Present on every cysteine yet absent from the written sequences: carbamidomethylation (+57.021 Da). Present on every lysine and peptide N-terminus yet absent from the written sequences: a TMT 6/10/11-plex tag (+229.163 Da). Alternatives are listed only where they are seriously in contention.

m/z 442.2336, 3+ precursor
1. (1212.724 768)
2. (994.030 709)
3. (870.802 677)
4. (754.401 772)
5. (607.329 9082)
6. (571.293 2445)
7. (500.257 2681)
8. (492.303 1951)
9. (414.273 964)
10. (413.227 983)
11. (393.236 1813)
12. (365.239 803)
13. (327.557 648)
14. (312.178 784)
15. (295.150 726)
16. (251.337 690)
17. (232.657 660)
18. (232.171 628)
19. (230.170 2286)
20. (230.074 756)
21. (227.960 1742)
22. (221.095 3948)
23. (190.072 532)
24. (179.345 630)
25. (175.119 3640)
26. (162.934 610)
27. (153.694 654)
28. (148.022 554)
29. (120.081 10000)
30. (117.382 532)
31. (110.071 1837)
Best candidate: YVDFASTHR (99%)
Modified residues: only the fixed ones
Precursor mass error: +1.2 ppm
Bond coverage: 8 of 8
Protein match: IP10114p (Dmel\CG33127, Q86B58)
Protein's organism: Drosophila melanogaster
Precursor neutral mass: 1323.679 Da
Residues the ladder does not order: none
Ion assignments:
110.07 imm(H)
120.08 imm(F)
175.12 y1
230.17 intact tag
295.15 y2-NH3
312.18 y2
365.24 a1
393.24 b1
413.23 y3
492.30 b2
500.26 y4
571.29 y5
607.33 b3
754.40 b4

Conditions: This sample is of Drosophila melanogaster origin. Conditions of this sample: material: embryos; time: 18-24 h after egg laying; extract: anti-HA immunoprecipitation; mixed conditions: BRWD3-HA IP and Oregon-R control IP, 3 replicates each. Proteins were subjected to digestion with trypsin. Mass spectrometer: Orbitrap Fusion. Fragmentation method: HCD.